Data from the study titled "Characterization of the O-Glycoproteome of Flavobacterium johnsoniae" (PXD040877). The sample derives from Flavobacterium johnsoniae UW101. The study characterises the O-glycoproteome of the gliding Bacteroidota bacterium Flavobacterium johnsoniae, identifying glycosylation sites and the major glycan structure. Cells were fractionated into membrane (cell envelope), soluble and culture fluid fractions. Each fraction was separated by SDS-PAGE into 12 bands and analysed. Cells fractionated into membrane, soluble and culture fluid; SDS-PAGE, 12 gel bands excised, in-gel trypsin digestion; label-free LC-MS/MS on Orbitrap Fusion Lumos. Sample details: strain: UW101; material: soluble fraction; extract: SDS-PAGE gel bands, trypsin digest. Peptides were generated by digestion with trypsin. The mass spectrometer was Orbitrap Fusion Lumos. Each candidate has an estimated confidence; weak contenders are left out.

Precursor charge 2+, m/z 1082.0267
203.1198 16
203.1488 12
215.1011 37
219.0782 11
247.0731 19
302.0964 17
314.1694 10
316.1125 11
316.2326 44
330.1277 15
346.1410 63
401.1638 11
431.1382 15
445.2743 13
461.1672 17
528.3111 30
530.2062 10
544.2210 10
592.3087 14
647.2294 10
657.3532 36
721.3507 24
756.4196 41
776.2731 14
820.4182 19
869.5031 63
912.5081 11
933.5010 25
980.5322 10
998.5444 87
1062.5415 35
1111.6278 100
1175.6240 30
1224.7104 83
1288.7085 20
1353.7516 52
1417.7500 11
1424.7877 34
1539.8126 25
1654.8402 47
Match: VDMVDDAELLELVEM[+15.9949]EIR[+28.0313] 90%
Formula: C92H155N21O34S2
Calculated monoisotopic mass: 2162.0487 Da
Error: -4.5 ppm
Bond coverage: 13 of 17
Protein: Elongation factor Tu (tuf, A5FIJ9)
Protein positions: 138-155
Precursor neutral mass: 2162.039 Da
Order taken from the database: V1-D2, V4-A7
Matched peaks: 203.15 (y1); 215.10 (b2); 302.10 (DDA internal); 314.17 (AEL internal); 316.11 (DAE internal); 316.23 (y2); 330.13 (VDD internal); 346.14 (b3); 401.16 (VDDA internal); 431.14 (DDAE internal); 445.27 (y3); 461.17 (DMVD internal); 528.31 (y4-CH4SO); 592.31 (y4); 657.35 (y5-CH4SO); 721.35 (y5); 756.42 (y6-CH4SO); 820.42 (y6); 869.50 (y7-CH4SO); 933.50 (y7); 998.54 (y8-CH4SO); 1062.54 (y8); 1111.63 (y9-CH4SO); 1175.62 (y9); 1224.71 (y10-CH4SO); 1288.71 (y10); 1353.75 (y11-CH4SO); 1417.75 (y11); 1424.79 (y12-CH4SO); 1539.81 (y13-CH4SO); 1654.84 (y14-CH4SO)